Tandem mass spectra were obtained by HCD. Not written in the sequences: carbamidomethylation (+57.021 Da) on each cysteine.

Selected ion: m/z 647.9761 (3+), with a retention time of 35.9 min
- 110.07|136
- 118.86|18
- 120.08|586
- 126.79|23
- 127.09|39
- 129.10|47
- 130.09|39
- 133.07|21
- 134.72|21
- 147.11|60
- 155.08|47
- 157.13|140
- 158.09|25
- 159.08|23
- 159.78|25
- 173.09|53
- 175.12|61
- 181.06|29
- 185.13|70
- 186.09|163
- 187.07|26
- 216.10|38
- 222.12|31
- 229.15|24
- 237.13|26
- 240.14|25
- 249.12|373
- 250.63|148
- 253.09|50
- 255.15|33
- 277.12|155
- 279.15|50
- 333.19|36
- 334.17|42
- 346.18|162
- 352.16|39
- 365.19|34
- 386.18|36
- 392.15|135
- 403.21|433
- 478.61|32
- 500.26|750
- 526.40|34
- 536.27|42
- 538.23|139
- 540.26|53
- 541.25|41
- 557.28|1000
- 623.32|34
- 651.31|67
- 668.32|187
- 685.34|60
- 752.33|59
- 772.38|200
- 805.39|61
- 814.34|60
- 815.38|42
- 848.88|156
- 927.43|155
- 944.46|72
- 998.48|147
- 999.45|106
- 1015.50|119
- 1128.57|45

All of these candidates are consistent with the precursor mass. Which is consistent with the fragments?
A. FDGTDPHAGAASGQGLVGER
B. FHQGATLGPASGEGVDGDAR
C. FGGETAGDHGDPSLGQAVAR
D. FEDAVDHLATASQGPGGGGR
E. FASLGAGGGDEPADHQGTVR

Choice D (FEDAVDHLATASQGPGGGGR).

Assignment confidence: confident, 99%
Assigned peaks: 557.28 = y7, 500.26 = y6, 120.08 = imm(F), 403.21 = y5, 249.12 = a2, 772.38 = y9, 668.32 = y8-17, 346.18 = y4, 277.12 = b2, 927.43 = b8, 250.63 = y6^2+, 998.48 = y12-17, 157.13 = internal LA-28, 110.07 = imm(H), 392.15 = b3, 1015.50 = y12, 944.46 = y11, 185.13 = internal LA, 175.12 = y1, 814.34 = b7, 685.34 = y8, 540.26 = y7-17, 173.09 = internal AT, 279.15 = y7^2+, 253.09 = internal DH, 155.08 = internal GP, 1128.57 = y13, 541.25 = b10-18^2+, 352.16 = internal VDH, 127.09 = internal GP-28, 216.10 = internal SQ, 386.18 = y5-17, 187.07 = internal DA, 158.09 = y1-17, 159.08 = internal AS